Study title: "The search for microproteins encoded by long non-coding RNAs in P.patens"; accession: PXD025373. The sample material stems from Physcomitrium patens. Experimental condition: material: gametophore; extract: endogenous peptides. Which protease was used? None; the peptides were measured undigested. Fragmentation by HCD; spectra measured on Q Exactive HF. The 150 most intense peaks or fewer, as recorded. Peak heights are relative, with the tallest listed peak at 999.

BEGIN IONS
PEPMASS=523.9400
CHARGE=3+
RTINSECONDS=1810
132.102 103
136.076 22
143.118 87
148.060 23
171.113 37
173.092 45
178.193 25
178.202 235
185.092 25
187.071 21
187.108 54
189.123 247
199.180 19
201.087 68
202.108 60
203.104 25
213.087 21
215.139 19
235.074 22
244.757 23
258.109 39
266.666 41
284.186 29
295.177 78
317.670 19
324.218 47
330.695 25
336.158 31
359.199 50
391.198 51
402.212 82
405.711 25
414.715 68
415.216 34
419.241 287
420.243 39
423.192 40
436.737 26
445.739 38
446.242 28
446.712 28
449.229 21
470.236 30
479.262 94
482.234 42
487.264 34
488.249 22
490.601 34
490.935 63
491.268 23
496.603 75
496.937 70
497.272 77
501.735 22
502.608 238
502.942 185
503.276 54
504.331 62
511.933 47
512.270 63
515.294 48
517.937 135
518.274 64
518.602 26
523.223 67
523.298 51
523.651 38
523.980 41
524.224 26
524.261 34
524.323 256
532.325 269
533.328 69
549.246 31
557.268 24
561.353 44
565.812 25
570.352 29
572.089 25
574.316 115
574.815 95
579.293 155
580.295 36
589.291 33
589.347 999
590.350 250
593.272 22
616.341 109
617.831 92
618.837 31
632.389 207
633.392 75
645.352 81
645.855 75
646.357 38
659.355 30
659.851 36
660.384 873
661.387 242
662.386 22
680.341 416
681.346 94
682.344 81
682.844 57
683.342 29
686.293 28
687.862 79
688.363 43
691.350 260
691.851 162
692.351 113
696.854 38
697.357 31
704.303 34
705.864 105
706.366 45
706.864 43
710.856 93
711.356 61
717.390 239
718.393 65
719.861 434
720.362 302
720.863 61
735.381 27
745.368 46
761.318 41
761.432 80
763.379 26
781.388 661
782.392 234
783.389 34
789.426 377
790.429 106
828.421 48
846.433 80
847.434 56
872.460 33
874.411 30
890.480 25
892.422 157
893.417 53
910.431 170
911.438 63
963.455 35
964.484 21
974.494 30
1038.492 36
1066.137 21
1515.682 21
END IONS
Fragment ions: 132.102 y1 +L, 189.123 y2 +G, 336.158 y3 +M(ox), 423.192 y4 +S, 579.293 y5 +R, 680.341 y6 +T, 781.388 y7 +T, 391.198 y7(2+), 910.431 y8 +E, 1038.492 y10 +GA, 419.241 b3 +RVY, 532.325 b4 +L, 266.666 b4(2+), 589.347 b5 +G, 295.177 b5(2+), 660.384 b6 +A, 330.695 b6(2+), 789.426 b7 +E, 890.480 b8 +T, 445.739 b8(2+), 574.316 b10(2+) +TR, 617.831 b11(2+) +S, 691.350 b12(2+) +M(ox), 719.861 b13(2+) +G, 171.113 y2-H2O, 616.341 y6-CH4SO, 717.390 y7-CH4SO, 763.379 y7-H2O, 359.199 y7-CH4SO(2+), 846.433 y8-CH4SO, 892.422 y8-H2O, 446.712 y8-H2O(2+), 963.455 y9-H2O, 482.234 y9-H2O(2+), 402.212 b3-NH3, 515.294 b4-NH3, 872.460 b8-H2O, 436.737 b8-H2O(2+), 974.494 b9-NH3, 487.264 b9-H2O(2+), 710.856 b13-H2O(2+), 504.331 a4, 561.353 a5, 632.389 a6, 761.432 a7, 502.608 p-CH4SO(3+), 517.937 p-H2O(3+), 173.092 internal AE-CO, 185.092 internal TT-H2O, 201.087 internal AE, 203.104 internal TT, 235.074 internal SM(ox), 258.109 internal GAE, 488.249 internal ETTR, 136.076 imm(Y), 420.243 b3 M+1, 446.242 b8(2+) M+1, 502.942 p-CH4SO(3+) M+1, 503.276 p-CH4SO(3+) M+2, 518.274 p-H2O(3+) M+1, 533.328 b4 M+1, 574.815 b10(2+) M+1, 580.295 y5 M+1, 590.350 b5 M+1, 633.392 a6 M+1, 661.387 b6 M+1, 662.386 b6 M+2, 681.346 y6 M+1, 682.344 y6 M+2, 683.342 y6 M+3, 691.851 b12(2+) M+1, 692.351 b12(2+) M+2, 711.356 b13-H2O(2+) M+1, 718.393 y7-CH4SO M+1, 720.362 b13(2+) M+1, 720.863 b13(2+) M+2, 782.392 y7 M+1, 783.389 y7 M+2, 790.429 b7 M+1, 847.434 y8-CH4SO M+1, 893.417 y8-H2O M+1, 911.438 y8 M+1
Best candidate: RVYLGAETTRSM(ox)GL (almost certain)
Molecular formula: C66H112N20O22S
Calculated mass: 1568.7981 Da
Mass error: +0.1 ppm
Intensity explained: 77%
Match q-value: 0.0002
From protein: Photosystem I iron-sulfur center (psaC, Q6YXQ2)
Order taken from the database: R1-Y3